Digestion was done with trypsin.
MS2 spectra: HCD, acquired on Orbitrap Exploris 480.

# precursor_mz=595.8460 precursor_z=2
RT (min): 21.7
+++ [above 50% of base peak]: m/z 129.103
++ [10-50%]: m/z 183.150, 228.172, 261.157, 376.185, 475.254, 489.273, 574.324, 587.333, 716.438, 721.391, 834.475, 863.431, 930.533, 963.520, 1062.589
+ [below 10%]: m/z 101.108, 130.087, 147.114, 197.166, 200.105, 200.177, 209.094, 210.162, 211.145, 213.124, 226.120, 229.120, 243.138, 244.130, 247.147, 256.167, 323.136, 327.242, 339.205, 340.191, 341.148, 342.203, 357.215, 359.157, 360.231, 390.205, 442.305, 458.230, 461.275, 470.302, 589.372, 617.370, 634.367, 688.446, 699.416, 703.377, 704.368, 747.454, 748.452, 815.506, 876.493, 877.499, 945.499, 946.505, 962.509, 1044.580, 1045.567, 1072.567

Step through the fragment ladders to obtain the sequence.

The precursor ion at m/z 595.8460 carries charge 2+, so its neutral mass is 1189.677 Da.

The y-ion series, read from the C-terminus, with a start of 19.018 (water plus a proton):
y1 147.114: +128.096 = K
y2 261.157: +114.043 = N
y3 376.185: +115.028 = D
y4 475.254: +99.069 = V
y5 574.324: +99.070 = V
y6 721.391: +147.067 = F
y7 834.475: +113.084 = L/I
y8 963.520: +129.045 = E
y9 1062.589: +99.069 = V
End of the y ladder to MH+: 128.10 = K

b-ion ladder, read starting at the N-terminus, from a single proton (1.007):
b2 228.172: +227.165 = tentatively K + V, order unknown
b3 357.215: +129.043 = E
b4 470.302: +113.087 = L/I
b5 617.370: +147.068 = F
b6 716.438: +99.068 = V
b7 815.506: +99.068 = V
b8 930.533: +115.027 = D
b9 1044.580: +114.047 = N
From the last b ion to the whole peptide (MH+, less water): 128.09 = K

It matches KVELFVVDNK, which is 1189.671 Da by calculation. Note that the steps do not separate L from I.

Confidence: 99%
Fragment assignments: a1 (101.108), y1-H2O (129.103), y1-NH3 (130.087), y1 (147.114), a2 (200.177), b2-H2O (210.162), b2-NH3 (211.145), b2 (228.172), internal-VE (229.120), y2-NH3 (244.130), internal-FV (247.147), y2 (261.157), b3-H2O (339.205), b3-NH3 (340.191), internal-VEL (342.203), b3 (357.215), y3-NH3 (359.157), internal-LFV (360.231), y3 (376.185), internal-ELF (390.205), a4 (442.305), y4-NH3 (458.230), b4 (470.302), y4 (475.254), internal-VELF (489.273), y5 (574.324), parent-NH3^2 (587.333), a5 (589.372), b5 (617.370), a6 (688.446), b6-NH3 (699.416), y6-H2O (703.377), y6-NH3 (704.368), b6 (716.438), y6 (721.391), b7 (815.506), y7 (834.475), b8 (930.533), y8 (963.520), b9 (1044.580), y9-NH3 (1045.567), y9 (1062.589)